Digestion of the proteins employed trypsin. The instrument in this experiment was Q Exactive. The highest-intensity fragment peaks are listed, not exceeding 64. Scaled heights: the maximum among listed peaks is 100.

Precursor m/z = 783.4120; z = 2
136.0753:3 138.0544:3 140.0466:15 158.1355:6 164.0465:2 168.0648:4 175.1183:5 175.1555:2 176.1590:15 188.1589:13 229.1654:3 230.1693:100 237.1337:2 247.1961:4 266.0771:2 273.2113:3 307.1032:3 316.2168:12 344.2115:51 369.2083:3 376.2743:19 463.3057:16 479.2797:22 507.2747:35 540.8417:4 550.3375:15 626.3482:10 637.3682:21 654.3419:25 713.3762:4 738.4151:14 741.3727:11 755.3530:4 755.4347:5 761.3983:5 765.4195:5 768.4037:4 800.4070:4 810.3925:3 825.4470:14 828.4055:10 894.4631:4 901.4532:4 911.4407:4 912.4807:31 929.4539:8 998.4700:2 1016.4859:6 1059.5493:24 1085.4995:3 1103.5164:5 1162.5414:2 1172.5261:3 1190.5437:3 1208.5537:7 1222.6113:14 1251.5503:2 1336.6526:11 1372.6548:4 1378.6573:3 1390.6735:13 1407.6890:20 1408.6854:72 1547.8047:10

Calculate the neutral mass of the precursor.
From (m/z − 1.00728) × 2 we get 1564.809 Da.

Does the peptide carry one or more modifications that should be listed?
Yes, a TMT 6/10/11-plex tag on the N-terminus and a TMT 6/10/11-plex tag on K10.

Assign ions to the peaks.
mz,ion
136.08,Imm-Y
230.17,tag ion
316.22,a1
344.21,b1
376.27,y1
463.31,y2
479.28,a2
507.27,b2
550.34,y3
626.35,a3
637.37,y4
654.34,b3
713.38,a4
738.42,y5
741.37,b4
800.41,a5
810.39,b5-H2O
825.45,y6
828.41,b5
894.46,y7-H2O
901.45,a6
911.44,b6-H2O
912.48,y7
929.45,b6
998.47,b7-H2O
1016.49,b7
1059.55,y8
1085.50,b8-H2O
1103.52,b8
1190.54,b9
1222.61,y9

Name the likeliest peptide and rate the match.
(+229.16)-NYFSSTSSSK(+229.16)
Certainty: 0.99

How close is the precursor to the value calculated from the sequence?
That is an error of -2.8 ppm, since the calculated m/z is 783.4142.

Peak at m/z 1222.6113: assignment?
What appears at m/z 1222.6113 is y9, namely the last 9 residues (YFSSTSSSK), charge 1+.

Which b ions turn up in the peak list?
b1, b2, b3, b4, b5, b6, b7, b8 and b9.

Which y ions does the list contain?
y1, y2, y3, y4, y5, y6, y7, y8 and y9.